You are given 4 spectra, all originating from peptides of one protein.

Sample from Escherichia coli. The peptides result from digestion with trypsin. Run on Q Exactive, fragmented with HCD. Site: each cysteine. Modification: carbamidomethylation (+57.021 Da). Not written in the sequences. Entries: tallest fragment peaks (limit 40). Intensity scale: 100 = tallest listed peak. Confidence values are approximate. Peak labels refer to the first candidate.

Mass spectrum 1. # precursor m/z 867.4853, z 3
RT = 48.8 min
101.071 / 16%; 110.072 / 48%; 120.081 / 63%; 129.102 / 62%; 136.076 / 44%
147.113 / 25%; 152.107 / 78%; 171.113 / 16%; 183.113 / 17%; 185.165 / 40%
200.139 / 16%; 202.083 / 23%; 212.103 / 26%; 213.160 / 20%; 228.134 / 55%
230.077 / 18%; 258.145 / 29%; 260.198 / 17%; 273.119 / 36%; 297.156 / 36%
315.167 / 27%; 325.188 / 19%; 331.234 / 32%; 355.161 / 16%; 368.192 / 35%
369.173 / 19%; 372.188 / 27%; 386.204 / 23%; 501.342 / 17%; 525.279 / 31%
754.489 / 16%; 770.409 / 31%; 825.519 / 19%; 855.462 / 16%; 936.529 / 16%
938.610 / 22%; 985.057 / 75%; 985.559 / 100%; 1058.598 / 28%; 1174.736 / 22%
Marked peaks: imm(Q) = 101.071 | imm(H) = 110.072 | imm(F) = 120.081 | y1-18 = 129.102 | y1 = 147.113 | AV internal = 171.113 | VI-28 internal = 185.165 | a2 = 200.139 | NS internal = 202.083 | PGG internal = 212.103 | VI internal = 213.160 | b2 = 228.134 | SAV internal = 258.145 | y2 = 260.198 | NSA internal = 273.119 | b3-18 = 297.156 | b3 = 315.167 | AGK(+68.03) internal = 325.188 | y3 = 331.234 | b4-18 = 368.192 | b4-17 = 369.173 | NSAV internal = 372.188 | b4 = 386.204 | y5 = 501.342 | y7 = 754.489 | y8 = 825.519 | y19^2 = 936.529 | y9 = 938.610 | y20^2 = 985.057 | y20^2 isotope = 985.559 | y21^2 = 1058.598 | y11 = 1174.736
Match: LNSAVFPGGQGGPLMHVIAGK(+68.03)AVALK
Confidence: near certain, 99%

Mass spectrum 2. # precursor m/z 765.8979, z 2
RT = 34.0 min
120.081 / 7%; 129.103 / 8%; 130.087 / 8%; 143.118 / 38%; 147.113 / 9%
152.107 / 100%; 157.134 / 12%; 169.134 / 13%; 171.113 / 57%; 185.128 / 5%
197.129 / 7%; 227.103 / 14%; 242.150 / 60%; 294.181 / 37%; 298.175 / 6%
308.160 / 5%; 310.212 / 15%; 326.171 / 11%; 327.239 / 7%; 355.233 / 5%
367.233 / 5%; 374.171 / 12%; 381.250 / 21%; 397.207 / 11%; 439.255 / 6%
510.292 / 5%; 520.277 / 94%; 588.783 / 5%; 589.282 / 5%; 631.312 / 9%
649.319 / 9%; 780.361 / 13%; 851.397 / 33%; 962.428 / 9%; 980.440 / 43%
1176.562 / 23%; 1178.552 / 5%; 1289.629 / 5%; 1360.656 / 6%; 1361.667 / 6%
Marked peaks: imm(F) = 120.081 | y1-18 = 129.103 | y1-17 = 130.087 | a2 = 143.118 | y1 = 147.113 | AL-28 internal = 157.134 | b2 = 171.113 | AL internal = 185.128 | EP internal = 227.103 | b3 = 242.150 | y2 = 294.181 | K(+68.03)E-28 internal = 298.175 | K(+68.03)E-18 internal = 308.160 | LK(+68.03) internal = 310.212 | K(+68.03)E internal = 326.171 | a4 = 327.239 | b4 = 355.233 | PEF internal = 374.171 | ALK(+68.03) internal = 381.250 | K(+68.03)EA internal = 397.207 | LK(+68.03)E internal = 439.255 | ALK(+68.03)E internal = 510.292 | y4 = 520.277 | y9^2 = 588.783 | y9^2 isotope = 589.282 | y5-18 = 631.312 | y5 = 649.319 | y6 = 780.361 | y7 = 851.397 | y8-18 = 962.428 | y8 = 980.440 | y9 = 1176.562
Match: AVALK(+68.03)EAMEPEFK
Confidence: near certain, 99%

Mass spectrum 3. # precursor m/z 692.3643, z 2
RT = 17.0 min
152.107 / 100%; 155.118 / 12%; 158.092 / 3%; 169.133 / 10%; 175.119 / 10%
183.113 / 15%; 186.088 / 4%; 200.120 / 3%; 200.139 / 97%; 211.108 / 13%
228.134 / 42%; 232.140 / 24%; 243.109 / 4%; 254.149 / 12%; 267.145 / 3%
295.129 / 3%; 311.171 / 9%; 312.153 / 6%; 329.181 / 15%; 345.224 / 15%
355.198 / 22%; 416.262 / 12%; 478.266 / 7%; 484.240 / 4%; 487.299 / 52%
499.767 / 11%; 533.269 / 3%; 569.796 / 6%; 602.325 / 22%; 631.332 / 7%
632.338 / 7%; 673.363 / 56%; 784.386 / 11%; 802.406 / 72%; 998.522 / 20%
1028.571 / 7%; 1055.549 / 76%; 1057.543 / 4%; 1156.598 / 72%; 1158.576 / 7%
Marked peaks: y1-17 = 158.092 | y1 = 175.119 | a2 = 200.139 | b2-17 = 211.108 | b2 = 228.134 | y2 = 232.140 | GK(+68.03) internal = 254.149 | b3-18 = 311.171 | b3-17 = 312.153 | b3 = 329.181 | y3 = 345.224 | TGK(+68.03) internal = 355.198 | y4 = 416.262 | TGK(+68.03)E internal = 484.240 | y5 = 487.299 | y9^2 = 499.767 | y11-18^2 = 569.796 | y6 = 602.325 | y7 = 673.363 | y8 = 802.406 | y9 = 998.522 | y10 = 1055.549 | y11 = 1156.598
Match: NLTGK(+68.03)EADAALGR
Confidence: near certain, 99%

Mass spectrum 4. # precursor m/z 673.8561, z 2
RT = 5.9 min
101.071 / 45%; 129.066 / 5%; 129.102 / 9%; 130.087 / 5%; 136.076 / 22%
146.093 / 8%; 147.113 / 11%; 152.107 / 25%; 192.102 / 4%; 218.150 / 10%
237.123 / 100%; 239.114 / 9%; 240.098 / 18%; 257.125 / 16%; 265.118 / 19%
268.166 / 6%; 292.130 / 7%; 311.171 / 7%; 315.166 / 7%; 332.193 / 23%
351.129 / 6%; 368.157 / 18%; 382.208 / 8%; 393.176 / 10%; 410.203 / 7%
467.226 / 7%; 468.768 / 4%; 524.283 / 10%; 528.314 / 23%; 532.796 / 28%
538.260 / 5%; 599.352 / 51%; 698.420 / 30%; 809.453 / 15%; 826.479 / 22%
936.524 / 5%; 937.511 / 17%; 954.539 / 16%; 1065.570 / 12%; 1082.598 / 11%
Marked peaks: imm(Q) = 101.071 | y1-18 = 129.102 | y1-17 = 130.087 | imm(Y) = 136.076 | y1 = 147.113 | y2 = 218.150 | a2 = 237.123 | QQ internal = 257.125 | b2 = 265.118 | AK(+68.03) internal = 268.166 | YQ internal = 292.130 | K(+68.03)N internal = 311.171 | y3-17 = 315.166 | y3 = 332.193 | AK(+68.03)N internal = 382.208 | b3 = 393.176 | y4 = 528.314 | y5 = 599.352 | y6 = 698.420 | y7-17 = 809.453 | y7 = 826.479 | y8-17 = 937.511 | y8 = 954.539 | y9-17 = 1065.570 | y9 = 1082.598
Match: TYQQQVAK(+68.03)NAK
Confidence: near certain, 99%

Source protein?
Serine hydroxymethyltransferase (glyA, Q8XA55).

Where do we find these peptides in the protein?
LNSAVFPGGQGGPLMHVIAGKAVALK (252-277), AVALKEAMEPEFK (273-285), TYQQQVAKNAK (286-296), NLTGKEADAALGR (327-339).

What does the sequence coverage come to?
Residues covered: 58; residues in the protein: 417; coverage: 14%.